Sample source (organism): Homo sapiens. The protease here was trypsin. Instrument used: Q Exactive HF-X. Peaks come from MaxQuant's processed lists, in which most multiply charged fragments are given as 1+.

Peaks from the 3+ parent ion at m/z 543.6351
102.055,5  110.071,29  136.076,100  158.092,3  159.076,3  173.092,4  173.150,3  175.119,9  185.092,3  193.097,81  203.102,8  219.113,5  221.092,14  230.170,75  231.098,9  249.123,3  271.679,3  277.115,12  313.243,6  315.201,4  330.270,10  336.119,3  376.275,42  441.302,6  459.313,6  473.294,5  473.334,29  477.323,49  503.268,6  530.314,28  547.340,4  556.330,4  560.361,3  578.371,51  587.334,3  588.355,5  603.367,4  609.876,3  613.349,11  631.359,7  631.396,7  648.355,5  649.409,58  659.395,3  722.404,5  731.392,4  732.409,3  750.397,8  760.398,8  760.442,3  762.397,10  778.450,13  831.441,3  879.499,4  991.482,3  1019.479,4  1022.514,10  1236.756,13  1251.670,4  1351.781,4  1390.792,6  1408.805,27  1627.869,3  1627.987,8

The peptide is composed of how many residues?
Residues: 11.

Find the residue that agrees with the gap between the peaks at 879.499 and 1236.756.
Gap of 357.257 observed, consistent with residue mass 357.258 for lysine (K) with a TMT 6/10/11-plex tag.

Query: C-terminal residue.
Lysine, written K.

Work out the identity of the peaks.
376.275 [y1+ +K(+229.16)] | 477.323 [y2+ +T] | 578.371 [y3+ +T] | 649.409 [y4+ +A] | 778.450 [y5+ +E] | 879.499 [y6+ +T] | 1236.756 [y7+ +K(+229.16)] | 1351.781 [y8+ +D] | 1408.805 [y9+ +G] | 221.092 [b2+ +GY] | 750.397 [b5+ +GDK(+229.16)] | 459.313 [y2-H2O+] | 560.361 [y3-H2O+] | 631.396 [y4-H2O+] | 760.442 [y5-H2O+] | 609.876 [y7-H2O++] | 1390.792 [y9-H2O+] | 193.097 [a2+] | 722.404 [a5+] | 173.092 [internal AT] | 185.092 [internal TT-H2O] | 203.102 [internal TT] | 231.098 [internal TE] | 336.119 [internal YGD] | 473.294 [internal DK(+229.16)] | 530.314 [internal GDK(+229.16)] | 588.355 [internal K(+229.16)TE] | 631.359 [internal GDK(+229.16)T] | 659.395 [internal K(+229.16)TEA] | 102.055 [immonium E] | 136.076 [immonium Y] | 230.170 [cleaved tag]

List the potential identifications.
GYGDK(+229.16)TEATTK(+229.16)
Estimated confidence: near certain
Not ruled out: none found

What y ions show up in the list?
y1, y2, y3, y4, y5, y6, y7, y8 and y9.

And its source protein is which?
NBAS subunit of NRZ tethering complex (NBAS, A2RRP1), residues 1022 to 1032.